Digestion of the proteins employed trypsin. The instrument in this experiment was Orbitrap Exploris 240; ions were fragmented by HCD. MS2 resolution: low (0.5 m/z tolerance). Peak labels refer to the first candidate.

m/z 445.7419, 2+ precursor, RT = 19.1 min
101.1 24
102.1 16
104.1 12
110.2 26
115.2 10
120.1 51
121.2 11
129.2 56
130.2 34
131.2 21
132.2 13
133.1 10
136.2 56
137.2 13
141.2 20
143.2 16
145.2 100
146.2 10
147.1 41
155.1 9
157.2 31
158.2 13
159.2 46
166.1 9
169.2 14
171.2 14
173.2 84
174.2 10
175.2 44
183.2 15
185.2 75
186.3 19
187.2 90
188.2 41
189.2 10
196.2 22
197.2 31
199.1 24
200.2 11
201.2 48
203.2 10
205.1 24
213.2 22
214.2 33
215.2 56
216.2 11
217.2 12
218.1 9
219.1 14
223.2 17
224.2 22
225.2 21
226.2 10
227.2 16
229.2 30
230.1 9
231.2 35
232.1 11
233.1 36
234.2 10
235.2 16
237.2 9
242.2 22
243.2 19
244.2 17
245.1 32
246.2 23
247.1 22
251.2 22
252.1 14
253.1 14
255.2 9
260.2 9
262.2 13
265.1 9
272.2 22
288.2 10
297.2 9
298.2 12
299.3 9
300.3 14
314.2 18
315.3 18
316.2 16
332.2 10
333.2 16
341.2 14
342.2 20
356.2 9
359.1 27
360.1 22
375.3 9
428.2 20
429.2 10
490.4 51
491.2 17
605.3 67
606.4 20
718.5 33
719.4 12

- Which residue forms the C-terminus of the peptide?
  That is arginine (R).

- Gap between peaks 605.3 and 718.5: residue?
  The distance between the peaks is 113.2, which fits the residue mass of leucine or isoleucine (L/I), 113.1.

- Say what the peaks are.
  y1 +R 175.2, y2 +A 246.2, y4 +MI 490.4, y5 +D 605.3, y6 +I 718.5, b2 +TA 173.2, y1-H2O 157.2, y3-NH3 342.2, b2-H2O 155.1, a2 145.2, Imm-M 104.1, y4 iso1 491.2, y5 iso1 606.4, y6 iso1 719.4

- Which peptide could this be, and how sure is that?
  TAIDMIAR (confident, 99%)

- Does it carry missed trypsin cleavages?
  Missed cleavages: none.

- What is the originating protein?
  Glycerol-3-phosphate dehydrogenase (LOC551904, A0A7M7MM53), residues 537 to 544.